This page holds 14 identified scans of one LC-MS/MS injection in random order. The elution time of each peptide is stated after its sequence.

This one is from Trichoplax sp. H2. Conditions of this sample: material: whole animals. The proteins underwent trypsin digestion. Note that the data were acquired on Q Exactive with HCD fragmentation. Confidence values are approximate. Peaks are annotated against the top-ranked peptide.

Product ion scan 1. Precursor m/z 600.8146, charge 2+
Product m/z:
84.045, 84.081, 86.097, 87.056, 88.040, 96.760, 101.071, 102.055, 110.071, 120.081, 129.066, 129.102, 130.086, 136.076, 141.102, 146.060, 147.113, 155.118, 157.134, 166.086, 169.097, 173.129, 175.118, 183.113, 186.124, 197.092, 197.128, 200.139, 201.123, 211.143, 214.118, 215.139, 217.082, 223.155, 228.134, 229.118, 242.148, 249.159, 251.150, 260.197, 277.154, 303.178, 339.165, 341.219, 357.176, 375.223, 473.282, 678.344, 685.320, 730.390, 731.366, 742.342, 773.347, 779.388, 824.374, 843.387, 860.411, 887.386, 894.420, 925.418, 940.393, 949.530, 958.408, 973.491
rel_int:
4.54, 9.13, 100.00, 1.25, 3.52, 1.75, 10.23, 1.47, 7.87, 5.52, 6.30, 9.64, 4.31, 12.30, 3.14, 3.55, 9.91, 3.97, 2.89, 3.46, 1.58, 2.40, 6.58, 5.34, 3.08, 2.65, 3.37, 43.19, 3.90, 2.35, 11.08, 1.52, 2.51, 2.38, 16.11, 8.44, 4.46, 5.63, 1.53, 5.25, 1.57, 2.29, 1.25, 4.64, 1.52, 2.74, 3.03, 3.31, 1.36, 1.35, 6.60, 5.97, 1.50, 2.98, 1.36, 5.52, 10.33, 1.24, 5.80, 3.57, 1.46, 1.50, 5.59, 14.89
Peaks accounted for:
* 86.10 = L/I immonium
* 200.14 = a2+
* 228.13 = b2+
* 973.49 = y8+
* 860.41 = y7+
* 101.07 = Q immonium
* 731.37 = y6+
* 175.12 = y1+
* 843.39 = y7-NH3+
* 341.22 = b3+
* 84.05 = E-H2O immonium
* 473.28 = y4+
* 303.18 = y2+
* 102.06 = E immonium
* 87.06 = a1+
Candidate sequences: {"NIIEEEGIQR": "99%"}
Probably mixed in: GAIDTGYM(+15.99)DIK (2+, m/z 600.28): b2+ 129.07, y1+ 147.11, b3+ 242.15, y2+ 260.20, b4+ 357.18, y3+ 375.22, y5+ 685.32, y6+ 742.34
RT (min): 114.2

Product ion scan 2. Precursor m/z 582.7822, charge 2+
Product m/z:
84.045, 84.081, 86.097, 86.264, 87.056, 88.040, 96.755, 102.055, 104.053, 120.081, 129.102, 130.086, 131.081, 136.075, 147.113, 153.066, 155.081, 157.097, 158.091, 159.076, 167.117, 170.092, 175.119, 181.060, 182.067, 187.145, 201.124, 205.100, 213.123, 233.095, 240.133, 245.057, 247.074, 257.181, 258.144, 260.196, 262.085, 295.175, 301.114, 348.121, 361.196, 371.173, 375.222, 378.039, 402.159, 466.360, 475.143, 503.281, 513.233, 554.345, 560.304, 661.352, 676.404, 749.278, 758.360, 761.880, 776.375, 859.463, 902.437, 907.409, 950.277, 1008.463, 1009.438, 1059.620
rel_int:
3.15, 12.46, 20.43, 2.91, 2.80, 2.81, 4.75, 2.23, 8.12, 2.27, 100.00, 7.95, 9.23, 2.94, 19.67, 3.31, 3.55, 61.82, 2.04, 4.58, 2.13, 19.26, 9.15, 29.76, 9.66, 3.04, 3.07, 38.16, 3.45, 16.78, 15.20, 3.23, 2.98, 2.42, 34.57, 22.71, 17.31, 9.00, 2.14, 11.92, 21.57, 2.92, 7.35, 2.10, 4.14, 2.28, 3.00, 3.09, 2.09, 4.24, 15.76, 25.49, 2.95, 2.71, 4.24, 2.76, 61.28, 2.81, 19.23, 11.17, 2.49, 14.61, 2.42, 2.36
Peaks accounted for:
* 129.10 = a2+
* 157.10 = b2+
* 776.38 = y8+
* 205.10 = internal-TM-CO
* 258.14 = b3+
* 661.35 = y7+
* 260.20 = y2+
* 86.10 = L/I immonium
* 147.11 = y1+
* 233.10 = internal-TM
* 560.30 = y6+
* 240.13 = b3-H2O+
* 1008.46 = y10+
* 84.08 = K-NH3 immonium
* 348.12 = internal-TMD
* 907.41 = y9+
* 131.08 = internal-TG-CO
* 104.05 = M immonium
* 130.09 = y1-NH3+
* 375.22 = y3+
* 159.08 = internal-TG
* 758.36 = y8-H2O+
* 503.28 = y5+
* 201.12 = internal-VT
* 247.07 = internal-MD
* 371.17 = b4-H2O+
* 88.04 = D immonium
* 301.11 = internal-GGAD
Candidate sequences: {"GVTMDTGGADLK": "99%"}
RT (min): 97.8

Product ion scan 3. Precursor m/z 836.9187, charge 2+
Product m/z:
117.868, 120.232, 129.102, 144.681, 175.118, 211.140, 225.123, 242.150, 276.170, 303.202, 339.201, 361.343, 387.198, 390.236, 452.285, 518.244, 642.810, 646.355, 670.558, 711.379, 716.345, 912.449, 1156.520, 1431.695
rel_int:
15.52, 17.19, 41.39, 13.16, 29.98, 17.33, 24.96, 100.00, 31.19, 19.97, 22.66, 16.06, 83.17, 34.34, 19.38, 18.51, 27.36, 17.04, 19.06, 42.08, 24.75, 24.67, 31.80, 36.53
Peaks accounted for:
* 242.15 = b2+
* 387.20 = y3+
* 711.38 = y6+
* 1431.70 = y12+
* 1156.52 = y10+
* 276.17 = internal-FK
* 175.12 = y1+
* 642.81 = y11++
* 225.12 = b2-NH3+
* 716.35 = y12++
* 912.45 = y8+
* 646.36 = b5+
Candidate sequences: {"IQFKEDSNPNLPDR": "99%"}
RT (min): 110.6

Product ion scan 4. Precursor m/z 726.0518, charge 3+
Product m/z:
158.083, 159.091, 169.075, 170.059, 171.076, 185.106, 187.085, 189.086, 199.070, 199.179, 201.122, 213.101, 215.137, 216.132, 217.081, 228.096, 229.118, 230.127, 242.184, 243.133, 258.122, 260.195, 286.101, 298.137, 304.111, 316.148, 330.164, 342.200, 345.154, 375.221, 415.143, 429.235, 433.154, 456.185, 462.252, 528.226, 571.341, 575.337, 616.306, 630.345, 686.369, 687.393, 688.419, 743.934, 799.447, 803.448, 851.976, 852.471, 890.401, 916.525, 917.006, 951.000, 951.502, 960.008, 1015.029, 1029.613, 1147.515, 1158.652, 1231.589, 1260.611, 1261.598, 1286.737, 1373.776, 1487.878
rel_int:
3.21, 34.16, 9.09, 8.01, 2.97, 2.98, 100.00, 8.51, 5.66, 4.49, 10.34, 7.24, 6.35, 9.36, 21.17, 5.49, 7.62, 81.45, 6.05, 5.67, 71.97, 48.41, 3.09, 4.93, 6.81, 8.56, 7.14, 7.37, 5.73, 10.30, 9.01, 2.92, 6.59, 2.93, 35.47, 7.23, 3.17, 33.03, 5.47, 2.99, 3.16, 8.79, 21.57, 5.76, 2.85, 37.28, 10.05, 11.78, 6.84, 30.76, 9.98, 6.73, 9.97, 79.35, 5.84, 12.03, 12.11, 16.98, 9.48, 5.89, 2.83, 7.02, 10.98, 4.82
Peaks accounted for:
* 230.13 = a2+
* 960.01 = y17++
* 258.12 = b2+
* 260.20 = y2+
* 803.45 = y7+
* 462.25 = y4+
* 159.09 = W immonium
* 575.34 = y5+
* 916.53 = y8+
* 688.42 = y6+
* 217.08 = internal-SE
* 1158.65 = y10+
* 1147.52 = b10+
* 1029.61 = y9+
* 852.47 = y15++ iso1
* 1373.78 = y12+
* 201.12 = internal-LS
* 375.22 = y3+
* 851.98 = y15++
* 951.50 = y17-NH3++
* 216.13 = internal-SK
* 687.39 = y12++
* 316.15 = internal-ISD
* 189.09 = internal-SE-CO
* 229.12 = internal-LD
* 342.20 = internal-LLD
* 330.16 = internal-SEL
* 1286.74 = y11+
* 304.11 = internal-SES
* 951.00 = y17-H2O++
* 433.15 = internal-SESE
* 215.14 = internal-EL-CO
* 242.18 = y2-H2O+
* 1260.61 = b11+
* 743.93 = y13++
* 345.15 = b3+
* 243.13 = internal-EL
* 199.07 = internal-SE-H2O
* 298.14 = internal-ISD-H2O
* 286.10 = internal-SES-H2O
* 456.19 = b4-H2O+
* 799.45 = y14-H2O++
Candidate sequences: {"AWSESELSKELLDIISDLK": "99%"}
RT (min): 422.9

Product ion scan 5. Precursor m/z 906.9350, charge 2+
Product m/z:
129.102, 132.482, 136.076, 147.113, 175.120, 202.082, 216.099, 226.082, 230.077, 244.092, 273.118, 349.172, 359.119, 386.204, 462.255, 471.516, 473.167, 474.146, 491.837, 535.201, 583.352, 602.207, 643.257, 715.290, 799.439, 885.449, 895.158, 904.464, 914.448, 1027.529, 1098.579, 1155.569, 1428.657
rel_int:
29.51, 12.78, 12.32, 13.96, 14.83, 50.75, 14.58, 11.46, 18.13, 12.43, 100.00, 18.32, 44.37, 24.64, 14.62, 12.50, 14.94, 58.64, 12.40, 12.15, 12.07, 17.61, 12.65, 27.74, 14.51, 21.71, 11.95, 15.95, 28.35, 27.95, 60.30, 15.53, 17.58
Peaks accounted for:
* 1098.58 = y10+
* 474.15 = b4+
* 202.08 = internal-ND-CO
* 359.12 = b3+
* 129.10 = y1-H2O+
* 914.45 = y8+
* 1027.53 = y9+
* 715.29 = b6+
* 349.17 = y3+
* 230.08 = internal-ND
* 602.21 = b5+
* 462.26 = y4+
* 216.10 = a2+
* 799.44 = y7+
* 147.11 = y1+
* 244.09 = b2+
* 226.08 = b2-H2O+
Candidate sequences: {"(+42.01)-SNDDQLAIDTHVLSDK": "99%"}
RT (min): 215.2

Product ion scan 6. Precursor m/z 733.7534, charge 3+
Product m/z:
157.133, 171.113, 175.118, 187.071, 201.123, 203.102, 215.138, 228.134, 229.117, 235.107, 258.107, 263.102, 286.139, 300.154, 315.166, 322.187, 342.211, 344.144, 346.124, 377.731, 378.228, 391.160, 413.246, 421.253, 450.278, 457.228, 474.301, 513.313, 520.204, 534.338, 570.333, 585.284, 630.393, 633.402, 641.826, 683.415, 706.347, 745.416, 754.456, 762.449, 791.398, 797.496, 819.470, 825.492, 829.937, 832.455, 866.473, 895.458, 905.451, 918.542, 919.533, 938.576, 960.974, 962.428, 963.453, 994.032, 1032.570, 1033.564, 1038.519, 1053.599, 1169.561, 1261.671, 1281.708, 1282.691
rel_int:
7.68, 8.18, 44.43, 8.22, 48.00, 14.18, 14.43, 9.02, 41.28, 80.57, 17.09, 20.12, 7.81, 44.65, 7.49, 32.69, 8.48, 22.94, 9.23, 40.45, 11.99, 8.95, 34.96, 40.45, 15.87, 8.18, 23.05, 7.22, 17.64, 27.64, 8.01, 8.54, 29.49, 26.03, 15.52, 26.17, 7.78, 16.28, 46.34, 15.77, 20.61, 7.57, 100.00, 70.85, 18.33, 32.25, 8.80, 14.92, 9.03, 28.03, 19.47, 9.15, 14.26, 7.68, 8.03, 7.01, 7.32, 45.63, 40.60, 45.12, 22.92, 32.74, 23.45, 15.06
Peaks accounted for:
* 819.47 = y7+
* 825.49 = b9+
* 201.12 = internal-TV
* 754.46 = b8+
* 1033.56 = y9+
* 1053.60 = b11+
* 300.15 = internal-AID
* 175.12 = y1+
* 229.12 = internal-ID
* 377.73 = b8++
* 421.25 = y3+
* 413.25 = b9++
* 1261.67 = y11+
* 322.19 = y2+
* 918.54 = y8+
* 534.34 = y4+
* 683.42 = b7+
* 633.40 = y5+
* 1281.71 = b13+
* 344.14 = internal-DLD
* 745.42 = y6-NH3+
* 762.45 = y6+
* 938.58 = b10+
* 342.21 = b7++
* 187.07 = internal-GE
* 171.11 = internal-GL
* 457.23 = internal-IDLD
* 570.33 = b6+
* 286.14 = internal-VGE
* 797.50 = a9+
* 315.17 = internal-GTVG
* 513.31 = b5+
Candidate sequences: {"RVGTVGLAAIDLDVGEVLVFR": "99%"}
RT (min): 417.6

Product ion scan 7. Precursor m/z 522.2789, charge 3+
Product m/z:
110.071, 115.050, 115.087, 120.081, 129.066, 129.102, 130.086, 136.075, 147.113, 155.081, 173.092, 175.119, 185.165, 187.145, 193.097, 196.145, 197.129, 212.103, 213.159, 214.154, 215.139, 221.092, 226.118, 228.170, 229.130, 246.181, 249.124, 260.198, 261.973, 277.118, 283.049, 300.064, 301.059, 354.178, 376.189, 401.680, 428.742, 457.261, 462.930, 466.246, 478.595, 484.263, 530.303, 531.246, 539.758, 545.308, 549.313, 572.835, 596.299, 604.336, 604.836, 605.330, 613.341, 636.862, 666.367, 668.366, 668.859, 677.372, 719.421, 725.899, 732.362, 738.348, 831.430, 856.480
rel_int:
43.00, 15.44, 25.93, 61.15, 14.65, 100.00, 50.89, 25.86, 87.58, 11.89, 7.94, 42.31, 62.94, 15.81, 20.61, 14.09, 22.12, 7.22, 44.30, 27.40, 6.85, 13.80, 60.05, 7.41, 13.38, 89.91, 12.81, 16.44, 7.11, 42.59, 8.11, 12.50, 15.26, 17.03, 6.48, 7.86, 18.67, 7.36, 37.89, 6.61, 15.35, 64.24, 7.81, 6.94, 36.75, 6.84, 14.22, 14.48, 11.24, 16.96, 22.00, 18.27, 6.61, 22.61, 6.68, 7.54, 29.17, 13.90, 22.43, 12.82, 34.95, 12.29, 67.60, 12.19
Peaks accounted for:
* 129.10 = y1-H2O+
* 147.11 = y1+
* 484.26 = y8-NH3++
* 130.09 = y1-NH3+
* 110.07 = H immonium
* 668.86 = y11-NH3++
* 719.42 = y6+
* 604.84 = y10-NH3++
* 428.74 = y7++
* 354.18 = internal-PQQ
* 260.20 = y2+
* 187.15 = y3++
* 115.05 = b2+
* 549.31 = y9++
* 677.37 = y11++
* 725.90 = y12++
* 856.48 = y7+
* 212.10 = b3+
* 613.34 = y10++
Candidate sequences: {"GGPQQIQHAQM(+15.99)IIK": "99%"}
RT (min): 84.1

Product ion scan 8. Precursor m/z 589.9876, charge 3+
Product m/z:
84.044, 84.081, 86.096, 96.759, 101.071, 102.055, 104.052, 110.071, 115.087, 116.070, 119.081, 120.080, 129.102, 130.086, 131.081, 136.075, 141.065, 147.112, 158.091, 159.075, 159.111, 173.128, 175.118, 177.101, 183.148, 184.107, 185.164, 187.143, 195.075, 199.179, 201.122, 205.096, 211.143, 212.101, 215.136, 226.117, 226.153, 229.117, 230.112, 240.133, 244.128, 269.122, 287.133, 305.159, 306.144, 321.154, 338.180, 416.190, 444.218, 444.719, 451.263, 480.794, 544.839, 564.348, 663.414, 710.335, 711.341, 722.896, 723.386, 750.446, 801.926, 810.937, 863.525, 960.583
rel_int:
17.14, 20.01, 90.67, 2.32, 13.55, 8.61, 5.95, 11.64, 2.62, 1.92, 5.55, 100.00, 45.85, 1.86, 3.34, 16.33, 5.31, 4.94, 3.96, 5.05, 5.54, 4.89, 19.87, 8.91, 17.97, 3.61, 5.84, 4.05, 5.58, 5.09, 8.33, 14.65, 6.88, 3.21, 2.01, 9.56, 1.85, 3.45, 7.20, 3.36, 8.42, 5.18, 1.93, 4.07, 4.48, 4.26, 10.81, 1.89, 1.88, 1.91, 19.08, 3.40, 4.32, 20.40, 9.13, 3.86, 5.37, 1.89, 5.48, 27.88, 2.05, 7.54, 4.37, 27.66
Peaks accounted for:
* 120.08 = F immonium
* 86.10 = L/I immonium
* 750.45 = y6+
* 960.58 = y8+
* 564.35 = y4+
* 84.08 = K-NH3 immonium
* 175.12 = y1+
* 451.26 = y3+
* 183.15 = internal-PI-CO
* 84.04 = Q-NH3 immonium
* 136.08 = Y immonium
* 205.10 = b2+
* 101.07 = Q immonium
* 338.18 = y2+
* 663.41 = y5+
* 177.10 = a2+
* 244.13 = internal-DK
* 201.12 = internal-IS
* 810.94 = y14++
* 230.11 = internal-TQ
* 211.14 = internal-PI
* 104.05 = M immonium
* 723.39 = y12-NH3++
* 141.07 = internal-GT-H2O
* 269.12 = internal-GTQ-H2O
* 159.08 = internal-GT
* 173.13 = internal-IS-CO
* 306.14 = b3+
* 863.53 = y7+
* 544.84 = y9++
* 321.15 = y2-NH3+
* 158.09 = y1-NH3+
* 480.79 = y8++
* 131.08 = internal-GT-CO
* 212.10 = internal-TQ-H2O
* 801.93 = y14-H2O++
* 287.13 = internal-GTQ
* 722.90 = y12-H2O++
* 416.19 = b4-H2O+
* 226.15 = internal-KP
Candidate sequences: {"FGTQMDKPISVILYR": "99%"}
RT (min): 394.9

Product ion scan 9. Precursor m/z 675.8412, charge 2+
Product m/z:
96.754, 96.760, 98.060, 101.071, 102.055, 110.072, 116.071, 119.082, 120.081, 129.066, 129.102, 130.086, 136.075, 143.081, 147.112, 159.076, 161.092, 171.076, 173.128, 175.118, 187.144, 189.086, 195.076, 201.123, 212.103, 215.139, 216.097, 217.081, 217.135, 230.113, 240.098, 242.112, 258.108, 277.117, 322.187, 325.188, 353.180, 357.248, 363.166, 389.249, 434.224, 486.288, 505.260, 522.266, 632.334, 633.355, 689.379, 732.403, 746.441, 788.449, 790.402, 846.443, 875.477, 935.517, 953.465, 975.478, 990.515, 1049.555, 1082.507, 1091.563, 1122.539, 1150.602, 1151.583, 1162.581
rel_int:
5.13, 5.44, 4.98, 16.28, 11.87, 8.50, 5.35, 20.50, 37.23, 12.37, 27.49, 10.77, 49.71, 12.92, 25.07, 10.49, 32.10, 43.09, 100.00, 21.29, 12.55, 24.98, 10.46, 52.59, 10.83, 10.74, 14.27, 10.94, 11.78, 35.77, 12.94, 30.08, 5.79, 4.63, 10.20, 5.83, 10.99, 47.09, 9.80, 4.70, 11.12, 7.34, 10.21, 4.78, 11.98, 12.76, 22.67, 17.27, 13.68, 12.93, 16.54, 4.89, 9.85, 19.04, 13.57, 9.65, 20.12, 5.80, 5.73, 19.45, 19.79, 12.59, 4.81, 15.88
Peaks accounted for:
* 357.25 = y3+
* 171.08 = b2-H2O+
* 120.08 = F immonium
* 161.09 = a2+
* 242.11 = b3-H2O+
* 129.10 = y1-H2O+
* 147.11 = y1+
* 189.09 = b2+
* 990.52 = y8+
* 1091.56 = y9+
* 1162.58 = y10+
* 746.44 = y6+
* 633.36 = y5+
* 102.06 = E immonium
* 130.09 = y1-NH3+
* 875.48 = y7+
* 486.29 = y4+
Candidate sequences: {"TSATDELFEPLK": "99%"}
Probably mixed in: EQIMTQTIEYGTGADTLR (3+, m/z 676.33): y1+ 175.12, b2+ 258.11, y3+ 389.25, y6+ 632.33, y8+ 790.40, y9+ 953.47, y10+ 1082.51
RT (min): 214.5

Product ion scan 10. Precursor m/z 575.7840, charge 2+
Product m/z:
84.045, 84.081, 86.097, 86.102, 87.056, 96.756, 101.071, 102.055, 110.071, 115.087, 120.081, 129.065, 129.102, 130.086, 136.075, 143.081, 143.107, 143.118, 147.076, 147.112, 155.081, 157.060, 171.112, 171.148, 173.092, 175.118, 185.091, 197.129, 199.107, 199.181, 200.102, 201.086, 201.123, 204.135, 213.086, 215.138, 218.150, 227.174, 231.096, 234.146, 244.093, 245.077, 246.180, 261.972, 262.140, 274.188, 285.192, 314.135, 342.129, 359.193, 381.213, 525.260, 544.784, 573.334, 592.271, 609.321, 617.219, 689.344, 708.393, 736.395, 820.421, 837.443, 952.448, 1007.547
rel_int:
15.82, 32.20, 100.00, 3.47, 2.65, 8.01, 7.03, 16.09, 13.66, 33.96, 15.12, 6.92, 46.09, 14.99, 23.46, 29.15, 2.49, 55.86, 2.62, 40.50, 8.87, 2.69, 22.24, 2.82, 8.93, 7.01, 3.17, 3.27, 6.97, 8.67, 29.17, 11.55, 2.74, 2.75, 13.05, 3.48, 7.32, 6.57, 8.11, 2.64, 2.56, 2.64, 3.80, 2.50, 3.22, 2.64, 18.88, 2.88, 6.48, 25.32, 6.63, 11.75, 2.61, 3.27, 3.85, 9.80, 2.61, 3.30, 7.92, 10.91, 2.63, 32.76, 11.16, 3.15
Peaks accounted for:
* 129.10 = y1-H2O+
* 147.11 = y1+
* 837.44 = y7+
* 84.08 = K-NH3 immonium
* 136.08 = Y immonium
* 171.11 = a2+
* 102.06 = E immonium
* 84.05 = E-H2O immonium
* 130.09 = y1-NH3+
* 525.26 = y9++
* 952.45 = y8+
* 609.32 = y5+
* 708.39 = y6+
* 218.15 = y2+
* 199.11 = b2+
* 381.21 = y3+
* 342.13 = internal-PDE
* 314.14 = b3+
* 201.12 = y2-NH3+
Candidate sequences: {"TPDEVVEYAK": "99%"}
RT (min): 102.7

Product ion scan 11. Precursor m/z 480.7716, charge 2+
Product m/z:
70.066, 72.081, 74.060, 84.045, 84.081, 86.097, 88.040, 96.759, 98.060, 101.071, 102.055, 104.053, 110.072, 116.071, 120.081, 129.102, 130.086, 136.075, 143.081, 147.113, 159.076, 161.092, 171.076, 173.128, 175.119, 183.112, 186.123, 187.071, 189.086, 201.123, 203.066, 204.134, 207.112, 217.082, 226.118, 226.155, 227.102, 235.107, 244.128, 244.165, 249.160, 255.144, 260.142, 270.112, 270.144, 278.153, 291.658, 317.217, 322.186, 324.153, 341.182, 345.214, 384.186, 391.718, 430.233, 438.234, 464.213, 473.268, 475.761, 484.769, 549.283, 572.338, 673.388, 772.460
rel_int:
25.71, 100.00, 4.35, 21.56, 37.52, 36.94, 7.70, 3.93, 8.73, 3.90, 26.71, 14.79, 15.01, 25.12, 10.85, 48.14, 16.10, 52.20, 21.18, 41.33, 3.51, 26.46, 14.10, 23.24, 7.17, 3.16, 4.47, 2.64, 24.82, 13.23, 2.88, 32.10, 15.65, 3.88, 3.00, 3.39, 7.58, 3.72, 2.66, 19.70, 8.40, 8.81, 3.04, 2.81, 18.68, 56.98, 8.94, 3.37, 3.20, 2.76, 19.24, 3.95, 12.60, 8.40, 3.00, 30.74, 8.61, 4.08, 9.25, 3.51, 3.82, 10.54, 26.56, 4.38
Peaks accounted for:
* 72.08 = V immonium
* 129.10 = y1-H2O+
* 147.11 = y1+
* 84.08 = K-NH3 immonium
* 673.39 = y6+
* 161.09 = a2+
* 70.07 = P immonium
* 189.09 = b2+
* 84.05 = Q-NH3 immonium
* 244.17 = y2+
* 270.14 = b3-H2O+
* 130.09 = y1-NH3+
* 171.08 = b2-H2O+
* 572.34 = y5+
* 772.46 = y7+
* 74.06 = T immonium
* 473.27 = y4+
* 345.21 = y3+
* 101.07 = Q immonium
* 226.16 = y2-H2O+
Candidate sequences: {"STVTVQTPK": "99%"}
RT (min): 57.8

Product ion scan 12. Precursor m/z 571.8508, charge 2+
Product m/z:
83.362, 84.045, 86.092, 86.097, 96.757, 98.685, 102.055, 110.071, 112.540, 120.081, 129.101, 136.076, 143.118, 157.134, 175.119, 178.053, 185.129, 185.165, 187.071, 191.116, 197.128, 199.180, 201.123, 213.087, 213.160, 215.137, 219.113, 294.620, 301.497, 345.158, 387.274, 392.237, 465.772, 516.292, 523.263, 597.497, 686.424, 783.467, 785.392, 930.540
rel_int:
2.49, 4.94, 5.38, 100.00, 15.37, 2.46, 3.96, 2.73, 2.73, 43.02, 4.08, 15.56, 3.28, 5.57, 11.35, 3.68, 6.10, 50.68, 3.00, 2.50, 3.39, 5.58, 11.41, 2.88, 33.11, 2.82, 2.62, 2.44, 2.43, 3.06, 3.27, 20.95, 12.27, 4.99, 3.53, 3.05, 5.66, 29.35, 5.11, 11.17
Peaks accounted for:
* 86.10 = L/I immonium
* 185.17 = a2+
* 120.08 = F immonium
* 213.16 = b2+
* 783.47 = y7+
* 392.24 = y7++
* 465.77 = y8++
* 175.12 = y1+
* 930.54 = y8+
* 185.13 = internal-LA
* 686.42 = y6+
* 157.13 = internal-LA-CO
* 387.27 = y3+
* 213.09 = internal-PD
Candidate sequences: {"VIFPDLALVR": "98%"}
RT (min): 287.3

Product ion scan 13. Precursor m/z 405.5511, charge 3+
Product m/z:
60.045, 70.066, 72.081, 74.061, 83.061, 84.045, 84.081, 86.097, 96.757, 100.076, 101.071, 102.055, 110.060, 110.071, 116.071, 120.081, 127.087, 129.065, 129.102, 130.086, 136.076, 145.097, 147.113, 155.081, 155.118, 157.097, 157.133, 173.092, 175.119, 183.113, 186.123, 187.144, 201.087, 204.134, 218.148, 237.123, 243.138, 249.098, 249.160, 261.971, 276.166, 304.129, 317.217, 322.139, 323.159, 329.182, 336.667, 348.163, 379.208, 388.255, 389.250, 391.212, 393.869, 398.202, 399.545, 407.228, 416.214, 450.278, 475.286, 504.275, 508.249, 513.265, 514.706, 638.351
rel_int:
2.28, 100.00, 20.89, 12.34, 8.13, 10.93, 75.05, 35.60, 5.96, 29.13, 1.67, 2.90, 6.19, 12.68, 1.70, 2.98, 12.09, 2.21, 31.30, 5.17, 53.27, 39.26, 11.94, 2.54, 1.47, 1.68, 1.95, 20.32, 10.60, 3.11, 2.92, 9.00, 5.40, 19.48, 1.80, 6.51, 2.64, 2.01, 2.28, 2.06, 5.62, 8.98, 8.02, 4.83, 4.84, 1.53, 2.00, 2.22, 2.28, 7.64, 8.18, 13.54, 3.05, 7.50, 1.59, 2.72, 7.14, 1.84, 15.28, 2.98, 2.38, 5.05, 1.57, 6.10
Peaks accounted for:
* 70.07 = P immonium
* 84.08 = K-NH3 immonium
* 86.10 = L/I immonium
* 391.21 = y7-H2O++
* 74.06 = T immonium
* 84.05 = E-H2O immonium
* 175.12 = y1+
* 389.25 = y3+
* 398.20 = b4-H2O+
* 416.21 = b4+
* 276.17 = y2+
* 513.27 = b5+
* 183.11 = b2-NH3+
* 504.28 = y4+
* 186.12 = y3-H2O++
* 102.06 = E immonium
* 508.25 = y9++
* 60.05 = S immonium
* 399.55 = parent-H2O+++
* 329.18 = b3+
Candidate sequences: {"KAESPPTDLTR": "99%"}
Probably mixed in: ATYSAIGK (2+, m/z 405.72): y1+ 147.11, b2+ 173.09, y2+ 204.13, y3+ 317.22, y4+ 388.26, y5+ 475.29, y6+ 638.35
RT (min): 52.3

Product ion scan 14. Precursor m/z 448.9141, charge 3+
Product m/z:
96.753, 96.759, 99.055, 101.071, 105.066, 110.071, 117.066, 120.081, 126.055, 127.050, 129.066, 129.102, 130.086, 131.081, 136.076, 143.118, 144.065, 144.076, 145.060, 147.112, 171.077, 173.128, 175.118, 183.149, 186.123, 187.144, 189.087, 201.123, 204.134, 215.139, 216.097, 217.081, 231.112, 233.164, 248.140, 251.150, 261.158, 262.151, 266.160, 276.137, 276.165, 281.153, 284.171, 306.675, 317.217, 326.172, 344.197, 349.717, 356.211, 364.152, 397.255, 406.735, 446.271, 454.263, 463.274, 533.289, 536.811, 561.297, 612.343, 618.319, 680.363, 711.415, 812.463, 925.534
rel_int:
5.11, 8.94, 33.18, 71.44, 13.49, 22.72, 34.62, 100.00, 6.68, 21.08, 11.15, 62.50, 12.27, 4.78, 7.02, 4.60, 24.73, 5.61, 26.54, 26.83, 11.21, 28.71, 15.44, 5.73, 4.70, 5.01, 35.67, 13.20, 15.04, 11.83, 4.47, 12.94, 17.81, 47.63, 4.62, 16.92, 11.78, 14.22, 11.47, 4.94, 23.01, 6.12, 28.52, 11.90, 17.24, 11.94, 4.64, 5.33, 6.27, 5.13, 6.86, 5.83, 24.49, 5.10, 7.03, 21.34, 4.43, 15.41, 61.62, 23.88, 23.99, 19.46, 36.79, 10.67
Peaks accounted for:
* 120.08 = F immonium
* 101.07 = Q immonium
* 129.10 = y1-H2O+
* 612.34 = y5+
* 812.46 = y7+
* 117.07 = a2+
* 284.17 = y2+
* 147.11 = y1+
* 145.06 = b2+
* 110.07 = H immonium
* 127.05 = b2-H2O+
* 711.42 = y6+
* 130.09 = y1-NH3+
* 306.68 = y5++
* 266.16 = y2-H2O+
* 925.53 = y8+
* 463.27 = y8++
* 397.26 = y3+
* 356.21 = y6++
* 406.74 = y7++
* 536.81 = y9++
Candidate sequences: {"GSQFLTVSQLHK": "99%"}
Probably mixed in: DTFTDLGK (2+, m/z 448.72): y2+ 204.13, b2+ 217.08, y3+ 317.22, b3+ 364.15, y5+ 533.29, y6+ 680.36
RT (min): 120.6